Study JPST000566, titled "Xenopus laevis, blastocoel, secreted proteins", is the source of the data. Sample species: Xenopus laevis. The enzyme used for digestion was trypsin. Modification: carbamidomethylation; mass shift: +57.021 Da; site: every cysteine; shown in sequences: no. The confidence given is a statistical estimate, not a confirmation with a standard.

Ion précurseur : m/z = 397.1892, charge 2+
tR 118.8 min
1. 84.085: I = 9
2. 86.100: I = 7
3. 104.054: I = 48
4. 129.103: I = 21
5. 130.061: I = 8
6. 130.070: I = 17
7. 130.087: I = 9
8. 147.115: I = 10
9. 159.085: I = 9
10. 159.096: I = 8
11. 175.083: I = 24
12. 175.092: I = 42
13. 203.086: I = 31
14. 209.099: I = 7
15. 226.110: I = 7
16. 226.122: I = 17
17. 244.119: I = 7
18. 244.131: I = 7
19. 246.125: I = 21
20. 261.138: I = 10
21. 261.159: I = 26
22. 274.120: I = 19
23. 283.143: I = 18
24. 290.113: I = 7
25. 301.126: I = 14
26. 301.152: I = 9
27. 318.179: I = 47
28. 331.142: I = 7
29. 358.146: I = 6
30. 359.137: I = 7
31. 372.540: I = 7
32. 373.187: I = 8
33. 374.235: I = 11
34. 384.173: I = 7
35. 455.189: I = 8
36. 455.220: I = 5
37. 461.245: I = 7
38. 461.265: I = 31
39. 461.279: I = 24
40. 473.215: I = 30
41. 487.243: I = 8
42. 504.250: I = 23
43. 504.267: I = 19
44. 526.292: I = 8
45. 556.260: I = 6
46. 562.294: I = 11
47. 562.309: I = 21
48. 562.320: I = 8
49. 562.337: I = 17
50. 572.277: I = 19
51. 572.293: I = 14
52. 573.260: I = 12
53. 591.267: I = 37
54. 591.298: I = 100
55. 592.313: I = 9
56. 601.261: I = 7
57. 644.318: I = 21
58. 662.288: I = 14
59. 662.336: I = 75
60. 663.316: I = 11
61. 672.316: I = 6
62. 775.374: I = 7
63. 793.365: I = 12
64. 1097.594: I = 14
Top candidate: MASWGNK 99%
Theoretical neutral mass: 792.3589 Da
Mass error: +6.3 ppm
Matched intensity: 50%
Cleavages seen: 6 of 6
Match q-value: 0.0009
Marked peaks: {"y1 +K": 147.115, "y2 +N": 261.159, "y3 +G": 318.179, "y4 +W": 504.250, "y5 +S": 591.298, "y6 +A": 662.336, "b2 +MA": 203.086, "b3 +S": 290.113, "y1-H2O": 129.103, "y1-NH3": 130.087, "y2-NH3": 244.131, "y3-NH3": 301.152, "y4-NH3": 487.243, "y4-NH3²⁺": 244.119, "y6-H2O": 644.318, "a2": 175.092, "prec": 793.365, "internal-SW-CO": 246.125, "internal-SW": 274.120, "internal-SWG": 331.142, "imm. M": 104.054}